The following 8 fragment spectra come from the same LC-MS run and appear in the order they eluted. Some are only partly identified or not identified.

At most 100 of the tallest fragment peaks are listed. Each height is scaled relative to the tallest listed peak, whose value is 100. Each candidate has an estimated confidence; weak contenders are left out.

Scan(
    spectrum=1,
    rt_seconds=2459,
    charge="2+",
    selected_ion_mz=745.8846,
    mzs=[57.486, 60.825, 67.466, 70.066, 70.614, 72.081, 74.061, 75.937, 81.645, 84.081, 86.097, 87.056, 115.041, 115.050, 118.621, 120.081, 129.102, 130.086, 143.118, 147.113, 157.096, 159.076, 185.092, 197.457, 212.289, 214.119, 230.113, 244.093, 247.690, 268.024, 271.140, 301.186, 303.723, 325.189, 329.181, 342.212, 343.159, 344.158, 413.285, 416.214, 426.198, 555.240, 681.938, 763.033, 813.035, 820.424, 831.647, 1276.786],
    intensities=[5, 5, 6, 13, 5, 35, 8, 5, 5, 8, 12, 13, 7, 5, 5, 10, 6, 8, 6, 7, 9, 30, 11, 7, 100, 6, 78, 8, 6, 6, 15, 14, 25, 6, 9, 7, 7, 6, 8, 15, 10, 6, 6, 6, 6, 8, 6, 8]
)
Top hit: TGAVNEVTFRPGDK
Match probability: 0.90
Fragment assignments: 147.113 -> y1, 416.214 -> y4, 820.424 -> y7, 159.076 -> b2, 230.113 -> b3, 329.181 -> b4, 129.102 -> y1-H2O, 130.086 -> y1-NH3, 426.198 -> b5-NH3, 555.240 -> b6-NH3, 74.061 -> a1, 301.186 -> a4, 343.159 -> int. VNE, 70.066 -> imm(P), 72.081 -> imm(V), 84.081 -> imm(K-NH3), 87.056 -> imm(N), 120.081 -> imm(F)

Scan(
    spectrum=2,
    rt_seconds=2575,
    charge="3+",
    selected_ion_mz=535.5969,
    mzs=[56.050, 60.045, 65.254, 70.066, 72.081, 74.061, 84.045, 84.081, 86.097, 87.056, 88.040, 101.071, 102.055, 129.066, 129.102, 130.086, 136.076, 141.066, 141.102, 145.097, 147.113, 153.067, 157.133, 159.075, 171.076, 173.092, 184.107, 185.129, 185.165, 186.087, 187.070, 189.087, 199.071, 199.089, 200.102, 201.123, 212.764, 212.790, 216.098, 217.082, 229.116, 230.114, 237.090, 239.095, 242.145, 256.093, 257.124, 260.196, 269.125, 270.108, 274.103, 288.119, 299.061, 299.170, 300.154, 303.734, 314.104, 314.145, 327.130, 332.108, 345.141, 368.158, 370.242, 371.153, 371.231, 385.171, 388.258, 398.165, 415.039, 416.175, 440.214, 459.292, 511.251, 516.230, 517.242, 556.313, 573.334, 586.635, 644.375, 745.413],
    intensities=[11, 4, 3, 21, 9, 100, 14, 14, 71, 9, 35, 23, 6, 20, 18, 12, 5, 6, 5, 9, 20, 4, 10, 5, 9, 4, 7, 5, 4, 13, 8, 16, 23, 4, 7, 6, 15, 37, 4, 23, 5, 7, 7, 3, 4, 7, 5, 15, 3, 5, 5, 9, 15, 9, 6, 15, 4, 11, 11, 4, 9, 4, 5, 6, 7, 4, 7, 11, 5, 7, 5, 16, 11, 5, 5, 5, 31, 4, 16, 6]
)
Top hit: SEDADQATTIANAVAK
Match probability: 0.90
Fragment assignments: 147.113 -> y1, 74.061 -> y1++, 388.258 -> y4, 573.334 -> y6, 217.082 -> b2, 332.108 -> b3, 129.102 -> y1-H2O, 130.086 -> y1-NH3, 201.123 -> y2-NH3, 370.242 -> y4-H2O, 371.231 -> y4-NH3, 556.313 -> y6-NH3, 199.071 -> b2-H2O, 60.045 -> a1, 189.087 -> a2, 257.124 -> int. ANA, 299.170 -> int. IAN, 416.175 -> int. DQAT, 72.081 -> imm(V), 84.045 -> imm(E-H2O), 84.081 -> imm(K-NH3), 86.097 -> imm(L/I), 87.056 -> imm(N), 88.040 -> imm(D), 101.071 -> imm(Q), 102.055 -> imm(E)

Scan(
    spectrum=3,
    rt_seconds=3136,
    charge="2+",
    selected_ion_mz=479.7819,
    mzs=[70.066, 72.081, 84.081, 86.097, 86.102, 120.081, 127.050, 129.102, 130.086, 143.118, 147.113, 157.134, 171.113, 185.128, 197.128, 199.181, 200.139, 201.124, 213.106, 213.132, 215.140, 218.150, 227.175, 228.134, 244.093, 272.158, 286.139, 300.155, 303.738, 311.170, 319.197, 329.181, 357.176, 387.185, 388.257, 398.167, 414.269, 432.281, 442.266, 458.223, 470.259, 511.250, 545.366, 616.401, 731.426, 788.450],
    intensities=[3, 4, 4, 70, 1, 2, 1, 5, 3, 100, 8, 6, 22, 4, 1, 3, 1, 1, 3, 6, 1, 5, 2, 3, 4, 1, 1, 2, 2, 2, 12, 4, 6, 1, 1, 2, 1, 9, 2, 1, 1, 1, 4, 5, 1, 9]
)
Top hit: GLGDAILTAK
Match probability: 0.99
Fragment assignments: 147.113 -> y1, 218.150 -> y2, 319.197 -> y3, 432.281 -> y4, 545.366 -> y5, 616.401 -> y6, 731.426 -> y7, 788.450 -> y8, 171.113 -> b2, 228.134 -> b3, 129.102 -> y1-H2O, 130.086 -> y1-NH3, 201.124 -> y2-NH3, 414.269 -> y4-H2O, 442.266 -> y9-H2O++, 143.118 -> a2, 200.139 -> a3, 157.134 -> int. AI-CO, 185.128 -> int. AI, 197.128 -> int. LT-H2O, 199.181 -> int. IL-CO, 215.140 -> int. LT, 227.175 -> int. IL, 244.093 -> int. GDA, 286.139 -> int. LGD, 300.155 -> int. DAI, 357.176 -> int. LGDA, 84.081 -> imm(K-NH3), 86.097 -> imm(L/I)

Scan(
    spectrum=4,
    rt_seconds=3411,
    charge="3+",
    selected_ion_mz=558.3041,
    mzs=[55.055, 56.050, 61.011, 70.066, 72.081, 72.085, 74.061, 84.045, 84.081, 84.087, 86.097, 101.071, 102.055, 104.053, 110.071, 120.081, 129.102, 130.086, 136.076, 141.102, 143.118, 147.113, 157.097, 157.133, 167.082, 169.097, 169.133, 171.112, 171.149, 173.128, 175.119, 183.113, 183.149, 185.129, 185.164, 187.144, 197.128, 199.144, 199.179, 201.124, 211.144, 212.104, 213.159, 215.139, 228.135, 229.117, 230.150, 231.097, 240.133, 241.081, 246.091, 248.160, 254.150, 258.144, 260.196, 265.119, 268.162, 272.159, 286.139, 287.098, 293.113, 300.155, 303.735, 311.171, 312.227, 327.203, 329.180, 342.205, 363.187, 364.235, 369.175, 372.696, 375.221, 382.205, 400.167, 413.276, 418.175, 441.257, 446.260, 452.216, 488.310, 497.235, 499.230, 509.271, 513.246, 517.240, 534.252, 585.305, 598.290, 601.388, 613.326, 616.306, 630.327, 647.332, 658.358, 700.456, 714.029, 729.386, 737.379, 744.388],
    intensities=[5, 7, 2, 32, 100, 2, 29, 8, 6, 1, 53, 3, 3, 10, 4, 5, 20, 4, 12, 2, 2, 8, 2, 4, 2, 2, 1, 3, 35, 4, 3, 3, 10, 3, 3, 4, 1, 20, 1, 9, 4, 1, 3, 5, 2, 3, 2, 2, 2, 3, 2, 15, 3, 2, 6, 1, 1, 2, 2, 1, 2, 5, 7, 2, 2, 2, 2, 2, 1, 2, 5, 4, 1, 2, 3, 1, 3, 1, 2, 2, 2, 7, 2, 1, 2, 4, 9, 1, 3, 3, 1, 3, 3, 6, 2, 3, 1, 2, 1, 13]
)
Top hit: VVITGMGAVTPLGNDTK
Match probability: 0.99
Fragment assignments: 147.113 -> y1, 74.061 -> y1++, 248.160 -> y2, 363.187 -> y3, 534.252 -> y5, 647.332 -> y6, 744.388 -> y7, 372.696 -> y7++, 199.144 -> b2, 312.227 -> b3, 413.276 -> b4, 658.358 -> b7, 129.102 -> y1-H2O, 130.086 -> y1-NH3, 230.150 -> y2-H2O, 171.149 -> a2, 143.118 -> int. AV-CO, 171.112 -> int. AV, 173.128 -> int. VT-CO, 183.113 -> int. VT-H2O, 183.149 -> int. PL-CO, 185.164 -> int. VI-CO, 187.144 -> int. IT-CO, 197.128 -> int. IT-H2O, 201.124 -> int. VT, 211.144 -> int. PL, 213.159 -> int. VI, 215.139 -> int. IT, 228.135 -> int. GAV, 246.091 -> int. GMG, 254.150 -> int. ITG-H2O, 272.159 -> int. ITG, 287.098 -> int. GND, 329.180 -> int. GAVT, 497.235 -> int. PLGND, 70.066 -> imm(P), 72.081 -> imm(V), 84.081 -> imm(K-NH3), 86.097 -> imm(L/I), 104.053 -> imm(M)

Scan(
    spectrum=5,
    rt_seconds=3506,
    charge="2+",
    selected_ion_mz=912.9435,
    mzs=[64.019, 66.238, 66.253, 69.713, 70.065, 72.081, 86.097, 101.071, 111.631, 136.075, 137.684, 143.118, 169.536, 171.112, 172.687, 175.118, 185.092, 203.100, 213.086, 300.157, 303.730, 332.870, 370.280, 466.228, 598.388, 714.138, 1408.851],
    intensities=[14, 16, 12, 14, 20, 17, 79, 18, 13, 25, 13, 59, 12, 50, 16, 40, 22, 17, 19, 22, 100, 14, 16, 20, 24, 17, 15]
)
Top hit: GIETTLNVVEGM[Oxidation]QFDR
Match probability: 0.60
Fragment assignments: 175.118 -> y1, 171.112 -> b2, 300.157 -> b3, 143.118 -> a2, 72.081 -> imm(V), 86.097 -> imm(L/I), 101.071 -> imm(Q)

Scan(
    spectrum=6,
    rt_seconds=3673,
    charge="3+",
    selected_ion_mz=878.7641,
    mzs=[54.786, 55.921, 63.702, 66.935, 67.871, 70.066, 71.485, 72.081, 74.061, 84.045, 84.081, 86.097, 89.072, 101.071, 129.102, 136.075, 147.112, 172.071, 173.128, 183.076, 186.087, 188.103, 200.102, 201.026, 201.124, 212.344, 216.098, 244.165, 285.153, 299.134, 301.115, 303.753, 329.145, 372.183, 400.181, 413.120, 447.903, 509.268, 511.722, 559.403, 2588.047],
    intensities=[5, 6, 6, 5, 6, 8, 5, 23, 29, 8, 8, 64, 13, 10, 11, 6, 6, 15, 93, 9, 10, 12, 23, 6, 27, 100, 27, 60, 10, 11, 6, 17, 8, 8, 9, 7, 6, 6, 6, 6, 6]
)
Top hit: TVNGLEEIEDGQLIVDGQDLHDPK
Match probability: 0.60
Fragment assignments: 147.112 -> y1, 74.061 -> y1++, 244.165 -> y2, 201.124 -> b2, 372.183 -> b4, 129.102 -> y1-H2O, 173.128 -> a2, 172.071 -> int. NG, 186.087 -> int. GQ, 285.153 -> int. NGL, 301.115 -> int. DGQ, 400.181 -> int. VDGQ, 70.066 -> imm(P), 72.081 -> imm(V), 84.045 -> imm(E-H2O), 84.081 -> imm(K-NH3), 86.097 -> imm(L/I), 101.071 -> imm(Q)

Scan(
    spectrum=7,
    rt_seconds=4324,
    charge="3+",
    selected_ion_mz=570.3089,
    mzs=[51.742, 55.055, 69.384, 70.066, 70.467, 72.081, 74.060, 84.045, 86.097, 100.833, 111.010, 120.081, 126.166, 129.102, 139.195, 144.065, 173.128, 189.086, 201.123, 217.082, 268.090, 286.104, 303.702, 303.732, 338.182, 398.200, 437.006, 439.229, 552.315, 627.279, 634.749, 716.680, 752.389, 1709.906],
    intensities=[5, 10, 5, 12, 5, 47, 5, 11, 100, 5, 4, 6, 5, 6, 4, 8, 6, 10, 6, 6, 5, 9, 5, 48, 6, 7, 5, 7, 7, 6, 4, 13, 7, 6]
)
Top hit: DTSLASGIVLAELTYR
Match probability: 0.90
Fragment assignments: 338.182 -> y2, 439.229 -> y3, 552.315 -> y4, 752.389 -> y6, 217.082 -> b2, 286.104 -> b3-H2O, 189.086 -> a2, 173.128 -> int. SL-CO, 201.123 -> int. SL, 72.081 -> imm(V), 74.060 -> imm(T), 84.045 -> imm(E-H2O), 86.097 -> imm(L/I)

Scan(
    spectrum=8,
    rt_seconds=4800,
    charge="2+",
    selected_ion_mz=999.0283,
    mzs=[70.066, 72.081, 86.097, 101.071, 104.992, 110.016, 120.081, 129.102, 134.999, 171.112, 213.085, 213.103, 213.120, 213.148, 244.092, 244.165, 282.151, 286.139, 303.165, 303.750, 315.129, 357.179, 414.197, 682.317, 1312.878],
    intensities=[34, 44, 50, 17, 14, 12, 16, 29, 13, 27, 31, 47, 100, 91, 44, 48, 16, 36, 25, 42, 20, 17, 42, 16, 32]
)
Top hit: VADQIADAILDAVLTEDPK
Match probability: 0.60
Fragment assignments: 244.165 -> y2, 171.112 -> b2, 286.139 -> b3, 414.197 -> b4, 129.102 -> y1-H2O, 315.129 -> int. ADQ, 357.179 -> int. DQI, 70.066 -> imm(P), 72.081 -> imm(V), 86.097 -> imm(L/I), 101.071 -> imm(Q)

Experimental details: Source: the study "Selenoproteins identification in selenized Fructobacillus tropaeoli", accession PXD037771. The sample under study is from Fructobacillus tropaeoli. Sample conditions: strain: CRL 2034; material: cell-free extract; medium: MRSf; time: 24 h growth; extract: size-exclusion chromatography selenium peak fraction, trypsin digest. Proteolysis was carried out with trypsin. MS/MS on Q Exactive HF, fragmentation by HCD.